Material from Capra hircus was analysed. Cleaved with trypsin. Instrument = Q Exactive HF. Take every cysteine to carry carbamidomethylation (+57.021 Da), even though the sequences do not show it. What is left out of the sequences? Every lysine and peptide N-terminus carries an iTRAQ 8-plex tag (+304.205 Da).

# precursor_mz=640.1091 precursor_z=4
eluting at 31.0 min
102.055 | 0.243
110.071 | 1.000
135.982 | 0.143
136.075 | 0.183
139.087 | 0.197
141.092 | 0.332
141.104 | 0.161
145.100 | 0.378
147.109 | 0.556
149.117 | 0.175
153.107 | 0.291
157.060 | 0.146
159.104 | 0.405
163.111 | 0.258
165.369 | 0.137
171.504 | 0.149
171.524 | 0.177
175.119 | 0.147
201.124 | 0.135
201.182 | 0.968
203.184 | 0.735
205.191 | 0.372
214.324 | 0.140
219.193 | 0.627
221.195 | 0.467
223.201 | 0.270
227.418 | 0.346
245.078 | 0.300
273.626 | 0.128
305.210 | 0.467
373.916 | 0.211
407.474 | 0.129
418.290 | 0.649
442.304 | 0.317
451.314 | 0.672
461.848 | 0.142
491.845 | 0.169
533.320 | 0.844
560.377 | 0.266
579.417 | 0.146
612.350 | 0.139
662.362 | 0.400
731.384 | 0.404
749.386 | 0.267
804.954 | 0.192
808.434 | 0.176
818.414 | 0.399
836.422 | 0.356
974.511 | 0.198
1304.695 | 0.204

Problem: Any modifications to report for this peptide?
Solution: Nope.

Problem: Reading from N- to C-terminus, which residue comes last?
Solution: K, lysine.

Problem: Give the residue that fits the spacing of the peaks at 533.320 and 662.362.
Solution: With a residue mass of 129.043, glutamate (E) matches the gap of 129.042.

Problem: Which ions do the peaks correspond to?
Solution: 451.31 [y1 +K], 442.30 [y2++ +K], 491.85 [y3++ +V], 560.38 [y4++ +H], 373.92 [y4+++], 804.95 [y9++], 418.29 [b1 +I], 533.32 [b2 +D], 662.36 [b3 +E], 749.39 [b4 +S], 836.42 [b5 +S], 731.38 [b4-H2O], 818.41 [b5-H2O], 102.06 [imm. E], 110.07 [imm. H], 305.21 [intact tag]

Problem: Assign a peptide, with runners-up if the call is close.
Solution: IDESSLTGESDHVKK (99%)